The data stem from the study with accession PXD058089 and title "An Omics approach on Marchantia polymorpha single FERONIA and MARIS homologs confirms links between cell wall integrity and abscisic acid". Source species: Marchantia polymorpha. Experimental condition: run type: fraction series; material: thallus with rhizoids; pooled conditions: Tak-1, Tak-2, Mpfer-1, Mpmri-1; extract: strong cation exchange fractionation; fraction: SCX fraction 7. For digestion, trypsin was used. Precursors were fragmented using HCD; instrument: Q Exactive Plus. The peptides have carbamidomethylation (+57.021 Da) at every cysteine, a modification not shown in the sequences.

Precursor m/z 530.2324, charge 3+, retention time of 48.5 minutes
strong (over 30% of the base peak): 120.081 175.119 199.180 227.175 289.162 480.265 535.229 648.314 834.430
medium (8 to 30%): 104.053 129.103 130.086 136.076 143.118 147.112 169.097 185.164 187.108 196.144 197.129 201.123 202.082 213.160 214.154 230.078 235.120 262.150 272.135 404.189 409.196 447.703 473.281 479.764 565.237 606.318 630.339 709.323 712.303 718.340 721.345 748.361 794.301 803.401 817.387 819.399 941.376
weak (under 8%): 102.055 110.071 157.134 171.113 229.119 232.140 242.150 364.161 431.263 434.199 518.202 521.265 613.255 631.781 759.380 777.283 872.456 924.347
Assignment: NDPHESNFLMDNR (prob. 99%)
PTMs: none
Calculated monoisotopic mass: 1587.6736 Da
Matched intensity: 47%
Bonds covered: 8 of 12
Species: Marchantia polymorpha
Stretches of unproven order: N1-D2, H4-N7
Ion assignments: 535.229 [y4] | 120.081 [Imm-F] | 289.162 [y2] | 175.119 [y1] | 648.314 [y5] | 404.189 [y3] | 794.301 [b7] | 941.376 [b8] | 565.237 [internal-PHESN] | 235.120 [internal-PH] | 712.303 [internal-PHESNF] | 104.053 [Imm-M] | 230.078 [b2] | 272.135 [y2-17] | 202.082 [a2] | 102.055 [Imm-E] | 924.347 [b8-17] | 777.283 [b7-17] | 110.071 [Imm-H] | 364.161 [internal-PHE] | 631.781 [y10^2] | 518.202 [y4-17]